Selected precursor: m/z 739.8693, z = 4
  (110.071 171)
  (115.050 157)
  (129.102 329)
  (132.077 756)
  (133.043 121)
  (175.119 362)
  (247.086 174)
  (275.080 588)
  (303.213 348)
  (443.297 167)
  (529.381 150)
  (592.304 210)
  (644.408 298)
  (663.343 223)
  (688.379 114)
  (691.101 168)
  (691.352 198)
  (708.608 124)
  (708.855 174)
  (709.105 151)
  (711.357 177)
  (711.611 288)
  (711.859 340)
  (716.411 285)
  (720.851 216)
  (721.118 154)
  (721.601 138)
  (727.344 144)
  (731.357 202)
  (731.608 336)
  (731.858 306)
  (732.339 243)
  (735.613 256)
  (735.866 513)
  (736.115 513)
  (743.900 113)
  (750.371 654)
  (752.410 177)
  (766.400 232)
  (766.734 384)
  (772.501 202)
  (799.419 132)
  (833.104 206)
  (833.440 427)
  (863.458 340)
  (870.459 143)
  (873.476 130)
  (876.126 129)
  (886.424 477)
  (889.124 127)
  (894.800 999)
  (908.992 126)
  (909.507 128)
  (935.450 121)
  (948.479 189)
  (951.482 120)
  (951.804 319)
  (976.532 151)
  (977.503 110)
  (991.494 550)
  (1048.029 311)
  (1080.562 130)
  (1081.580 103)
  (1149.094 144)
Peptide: NC[+57.0215]GQTVHDEVANKQTMEELKDLLKR (99%)
Modified residues: carbamidomethylation on C2
Monoisotopic mass: 2955.4542 Da
Precursor mass error: -2.1 ppm
Intensity explained: 48%
Bond coverage: 16 of 24
From protein: Hepatocyte growth factor-regulated tyrosine kinase substrate (HGS, O14964)
Position in protein: 74-98
Organism: Homo sapiens
Observed mass: 2955.448 Da
Identified fragments:
imm H 110.071
imm C(cam) 133.043
y1 175.119
a2 247.086
b2 275.080
y2 303.213
y7^2+ 443.297
y4 529.381
y5 644.408
y11^2+ 688.379
y24^4+ 711.357
y24^4+ isotope 711.611
y24^4+ 2nd isotope 711.859
precursor-NH3^4+ 735.613
precursor-NH3^4+ isotope 735.866
precursor-NH3^4+ 2nd isotope 736.115
y12-NH3^2+ 743.900
y12^2+ 752.410
y19^3+ 766.400
y19^3+ isotope 766.734
y6 772.501
y20^3+ 799.419
y21^3+ 833.104
y21^3+ isotope 833.440
y14^2+ 873.476
y23^3+ 894.800
y15^2+ 908.992
y18^2+ 1080.562
y19^2+ 1149.094

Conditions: The sample was obtained from Homo sapiens. Proteins were cut into peptides with trypsin. Fragmentation mode: HCD.